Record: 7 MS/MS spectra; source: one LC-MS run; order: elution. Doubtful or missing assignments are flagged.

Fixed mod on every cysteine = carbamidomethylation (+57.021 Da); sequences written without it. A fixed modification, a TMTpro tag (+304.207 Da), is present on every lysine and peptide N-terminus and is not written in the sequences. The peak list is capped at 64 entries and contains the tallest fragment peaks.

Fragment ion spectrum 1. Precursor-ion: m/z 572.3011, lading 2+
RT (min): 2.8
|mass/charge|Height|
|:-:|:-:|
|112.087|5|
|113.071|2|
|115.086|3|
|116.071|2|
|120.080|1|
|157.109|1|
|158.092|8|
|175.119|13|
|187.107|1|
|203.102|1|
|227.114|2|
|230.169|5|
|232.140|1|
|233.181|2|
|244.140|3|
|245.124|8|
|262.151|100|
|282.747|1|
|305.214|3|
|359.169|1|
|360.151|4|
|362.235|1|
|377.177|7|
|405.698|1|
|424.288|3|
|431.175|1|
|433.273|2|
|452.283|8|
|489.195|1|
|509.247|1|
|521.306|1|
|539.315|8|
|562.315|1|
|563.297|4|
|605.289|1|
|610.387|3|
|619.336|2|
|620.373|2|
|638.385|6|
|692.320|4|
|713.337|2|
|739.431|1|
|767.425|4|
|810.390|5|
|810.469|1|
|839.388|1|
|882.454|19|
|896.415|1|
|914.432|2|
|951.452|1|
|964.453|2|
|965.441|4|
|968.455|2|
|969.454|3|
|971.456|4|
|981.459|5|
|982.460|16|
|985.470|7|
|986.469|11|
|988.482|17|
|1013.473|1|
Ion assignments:
- 262.151: y2
- 882.454: b5
- 175.119: y1
- 539.315: b2
- 452.283: b1
- 158.092: y1-NH3
- 245.124: y2-NH3
- 377.177: y3
- 638.385: b3
- 112.087: Imm-R-NH3
- 767.425: b4
- 692.320: y6
- 360.151: y3-NH3
- 563.297: prec-H2O²⁺
- 424.288: a1
- 610.387: a3
- 244.140: y2-H2O
- 305.214: cleaved tag
- 620.373: b3-H2O
- 157.109: y1-H2O
- 521.306: b2-H2O
- 359.169: y3-H2O
- 120.080: Imm-F
- 739.431: a4
- 187.107: internal-SV
- 431.175: internal-SVED
- 605.289: y5
- 489.195: y4-NH3
Peptide candidates: {"FSVEDSR": 0.99}
Formula: C43[13C]7H79N11[15N]2O17; Backbone bonds with an ion: 6 of 6; Observed mass: 1142.588 Da

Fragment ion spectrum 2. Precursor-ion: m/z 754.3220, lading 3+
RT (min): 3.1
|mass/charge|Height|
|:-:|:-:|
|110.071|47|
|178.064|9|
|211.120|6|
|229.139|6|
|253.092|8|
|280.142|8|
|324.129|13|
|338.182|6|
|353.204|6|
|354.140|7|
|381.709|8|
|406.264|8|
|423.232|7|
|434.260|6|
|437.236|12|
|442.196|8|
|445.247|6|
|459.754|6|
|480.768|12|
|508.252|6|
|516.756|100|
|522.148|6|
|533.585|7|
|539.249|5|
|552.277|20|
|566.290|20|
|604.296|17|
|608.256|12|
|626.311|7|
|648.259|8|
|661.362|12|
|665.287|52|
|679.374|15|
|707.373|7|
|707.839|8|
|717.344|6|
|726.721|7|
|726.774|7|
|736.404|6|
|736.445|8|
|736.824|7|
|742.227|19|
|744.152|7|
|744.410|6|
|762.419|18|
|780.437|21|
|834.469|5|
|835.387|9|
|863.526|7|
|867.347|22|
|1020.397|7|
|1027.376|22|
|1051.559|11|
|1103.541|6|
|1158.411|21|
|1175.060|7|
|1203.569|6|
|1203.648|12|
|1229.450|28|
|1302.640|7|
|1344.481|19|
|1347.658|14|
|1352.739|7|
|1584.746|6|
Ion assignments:
- 516.756: b6²⁺
- 665.287: y5
- 110.071: Imm-H
- 1229.450: y10
- 867.347: y7
- 1027.376: y8
- 780.437: b4
- 1158.411: y9
- 552.277: b7²⁺
- 566.290: b2
- 1344.481: y11
- 762.419: b4-H2O
- 679.374: b3
- 324.129: internal-HDA
- 661.362: b3-H2O
- 608.256: y4
- 253.092: internal-HD
- 648.259: y5-NH3
- 354.140: internal-THD
- 1103.541: b7
Peptide candidates: {"CTLTHDAMCSDGLCCR": 0.99}
Formula: C81[13C]7H146N26[15N]2O31S5; Backbone bonds with an ion: 10 of 15; Observed mass: 2259.944 Da

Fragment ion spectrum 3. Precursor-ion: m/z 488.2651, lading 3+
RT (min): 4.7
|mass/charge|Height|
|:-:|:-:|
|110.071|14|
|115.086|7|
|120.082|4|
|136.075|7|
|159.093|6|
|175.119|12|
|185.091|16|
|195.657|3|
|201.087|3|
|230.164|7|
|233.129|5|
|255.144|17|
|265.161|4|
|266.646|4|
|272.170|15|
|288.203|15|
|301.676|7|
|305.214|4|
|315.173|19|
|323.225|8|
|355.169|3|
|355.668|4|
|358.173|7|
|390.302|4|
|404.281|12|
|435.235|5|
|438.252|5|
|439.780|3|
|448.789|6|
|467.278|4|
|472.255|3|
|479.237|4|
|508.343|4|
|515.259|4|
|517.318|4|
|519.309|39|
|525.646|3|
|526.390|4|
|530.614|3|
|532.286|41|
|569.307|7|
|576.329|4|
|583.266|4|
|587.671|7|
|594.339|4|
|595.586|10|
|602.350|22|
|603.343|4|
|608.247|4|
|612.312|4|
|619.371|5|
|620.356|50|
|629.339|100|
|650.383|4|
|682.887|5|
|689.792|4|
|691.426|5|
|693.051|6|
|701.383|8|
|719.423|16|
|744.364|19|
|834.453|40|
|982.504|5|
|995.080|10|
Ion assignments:
- 629.339: y5
- 620.356: b3
- 532.286: y4
- 834.453: b5
- 519.309: b2
- 602.350: b3-H2O
- 744.364: y6
- 315.173: y5²⁺
- 255.144: y2-NH3
- 719.423: b4
- 272.170: y2
- 404.281: b1
- 175.119: y1
- 358.173: internal-PPY
- 136.075: Imm-Y
- 691.426: a4
- 435.235: y3
- 305.214: cleaved tag
- 266.646: y4²⁺
- 612.312: y5-NH3
- 515.259: y4-NH3
Peptide candidates: {"VDTVDPPYPR": 0.99}
Formula: C60[13C]7H104N14[15N]2O20; Backbone bonds with an ion: 9 of 9; Observed mass: 1461.773 Da

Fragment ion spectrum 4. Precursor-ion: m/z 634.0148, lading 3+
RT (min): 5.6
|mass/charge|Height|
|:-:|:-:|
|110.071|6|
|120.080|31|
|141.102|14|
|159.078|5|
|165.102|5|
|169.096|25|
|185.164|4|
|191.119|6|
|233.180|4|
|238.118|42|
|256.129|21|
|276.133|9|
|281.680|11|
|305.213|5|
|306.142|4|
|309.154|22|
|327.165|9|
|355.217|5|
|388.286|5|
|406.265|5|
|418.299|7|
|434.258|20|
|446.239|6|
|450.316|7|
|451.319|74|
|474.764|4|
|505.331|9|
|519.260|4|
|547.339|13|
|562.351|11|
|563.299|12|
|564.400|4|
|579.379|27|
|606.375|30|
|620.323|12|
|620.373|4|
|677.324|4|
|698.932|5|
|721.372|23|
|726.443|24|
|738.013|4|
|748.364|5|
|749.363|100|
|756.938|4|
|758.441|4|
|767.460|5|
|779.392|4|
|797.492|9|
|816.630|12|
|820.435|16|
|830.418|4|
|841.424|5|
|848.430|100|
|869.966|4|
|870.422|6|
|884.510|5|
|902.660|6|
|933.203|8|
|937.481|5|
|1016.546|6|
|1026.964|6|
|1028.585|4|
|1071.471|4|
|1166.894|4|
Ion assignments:
- 848.430: b5
- 749.363: b4
- 451.319: y1
- 238.118: internal-PAS-H2O
- 120.080: Imm-F
- 579.379: y2
- 169.096: internal-PA
- 726.443: y3
- 721.372: a4
- 256.129: internal-PAS
- 434.258: b1
- 820.435: a5
- 141.102: internal-PA-CO
- 620.323: b3
- 563.299: b2
- 562.351: y2-NH3
- 281.680: y2-NH3²⁺
- 797.492: y4
- 327.165: internal-PASA
- 276.133: internal-FQ
- 406.265: a1
- 884.510: y5
- 355.217: y3-NH3²⁺
- 305.213: cleaved tag
- 159.078: internal-AS
- 306.142: internal-SAF
- 830.418: b5-H2O
Peptide candidates: {"EEGEVPASAFQK": 0.99}
Formula: C72[13C]14H136N16[15N]4O27; Backbone bonds with an ion: 10 of 11; Observed mass: 1899.023 Da

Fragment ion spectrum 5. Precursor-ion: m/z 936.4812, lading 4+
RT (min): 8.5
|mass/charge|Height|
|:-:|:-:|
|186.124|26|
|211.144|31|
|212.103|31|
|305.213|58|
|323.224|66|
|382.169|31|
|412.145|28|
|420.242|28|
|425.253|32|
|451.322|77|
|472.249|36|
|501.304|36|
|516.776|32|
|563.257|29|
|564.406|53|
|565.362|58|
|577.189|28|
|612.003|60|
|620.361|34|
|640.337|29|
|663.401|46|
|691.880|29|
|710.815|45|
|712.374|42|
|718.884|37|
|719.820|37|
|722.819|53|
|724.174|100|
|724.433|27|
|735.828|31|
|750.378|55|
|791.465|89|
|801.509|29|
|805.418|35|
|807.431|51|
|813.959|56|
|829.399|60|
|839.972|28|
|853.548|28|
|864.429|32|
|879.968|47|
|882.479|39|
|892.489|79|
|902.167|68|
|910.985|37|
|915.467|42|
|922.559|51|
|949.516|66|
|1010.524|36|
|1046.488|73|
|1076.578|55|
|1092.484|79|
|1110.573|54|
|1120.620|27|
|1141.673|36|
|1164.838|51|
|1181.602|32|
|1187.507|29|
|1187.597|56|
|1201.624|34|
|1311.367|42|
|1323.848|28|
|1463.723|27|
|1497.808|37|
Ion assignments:
- 791.465: b5
- 451.322: y1
- 305.213: cleaved tag
- 564.406: y2
- 663.401: b4
- 1120.620: y8-NH3
Peptide candidates: {"TVASQPISTQTLVEGENDEQSSTDQASAIK": 0.60, "something unlisted": 0.40}
Observed mass: 3741.896 Da

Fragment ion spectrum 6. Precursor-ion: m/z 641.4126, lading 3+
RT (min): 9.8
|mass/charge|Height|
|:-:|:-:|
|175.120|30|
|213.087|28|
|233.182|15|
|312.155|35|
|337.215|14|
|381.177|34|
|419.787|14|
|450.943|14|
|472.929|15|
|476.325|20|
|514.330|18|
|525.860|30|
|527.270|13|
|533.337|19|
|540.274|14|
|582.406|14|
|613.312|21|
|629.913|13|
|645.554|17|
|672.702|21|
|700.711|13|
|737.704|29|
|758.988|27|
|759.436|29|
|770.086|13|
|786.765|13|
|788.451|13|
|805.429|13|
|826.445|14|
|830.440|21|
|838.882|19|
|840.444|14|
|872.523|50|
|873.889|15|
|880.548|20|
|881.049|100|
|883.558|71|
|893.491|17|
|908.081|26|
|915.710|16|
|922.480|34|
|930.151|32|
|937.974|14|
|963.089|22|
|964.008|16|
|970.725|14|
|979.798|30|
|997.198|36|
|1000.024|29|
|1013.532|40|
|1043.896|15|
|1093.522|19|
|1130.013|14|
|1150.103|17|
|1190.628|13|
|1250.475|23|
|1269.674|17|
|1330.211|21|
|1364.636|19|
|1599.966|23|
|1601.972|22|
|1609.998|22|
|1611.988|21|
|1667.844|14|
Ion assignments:
- 872.523: y8
- 175.120: y1
- 525.860: b4²⁺
- 759.436: y7
- 758.988: y11²⁺
- 476.325: b3²⁺
- 582.406: b5²⁺
- 419.787: b2²⁺
Peptide candidates: {"TKLVLPSLISSR": 0.90}
Formula: C75[13C]14H158N18[15N]4O23; Backbone bonds with an ion: 6 of 11; Observed mass: 1921.216 Da

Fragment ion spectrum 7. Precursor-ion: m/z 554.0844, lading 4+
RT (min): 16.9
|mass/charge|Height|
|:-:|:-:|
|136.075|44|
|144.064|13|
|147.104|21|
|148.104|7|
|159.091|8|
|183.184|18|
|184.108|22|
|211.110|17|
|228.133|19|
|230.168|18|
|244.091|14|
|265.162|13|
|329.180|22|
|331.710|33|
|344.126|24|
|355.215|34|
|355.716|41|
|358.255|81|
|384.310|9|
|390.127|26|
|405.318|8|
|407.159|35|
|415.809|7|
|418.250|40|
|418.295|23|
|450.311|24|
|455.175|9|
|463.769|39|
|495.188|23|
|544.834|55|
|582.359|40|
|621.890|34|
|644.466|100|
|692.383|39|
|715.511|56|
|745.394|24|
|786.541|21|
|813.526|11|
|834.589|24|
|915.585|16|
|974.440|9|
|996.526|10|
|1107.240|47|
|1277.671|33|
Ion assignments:
- 644.466: b3
- 715.511: b4
- 136.075: Imm-Y
- 355.716: y3²⁺
- 582.359: y2
- 407.159: internal-QDY
- 418.295: b1
- 786.541: b5
Peptide candidates: {"LLLAALVQDYVQMK": 0.90}
Formula: C90[13C]14H175N19[15N]4O26S; Backbone bonds with an ion: 6 of 13; Observed mass: 2212.308 Da

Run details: Species sampled: Homo sapiens. The sample: run type: fraction series; material: spinal cord tissue; extract: high-pH reversed-phase peptide fraction; fraction: 58. The digestion used trypsin. Mass spectrometer: Orbitrap Astral. Fragmentation method: HCD.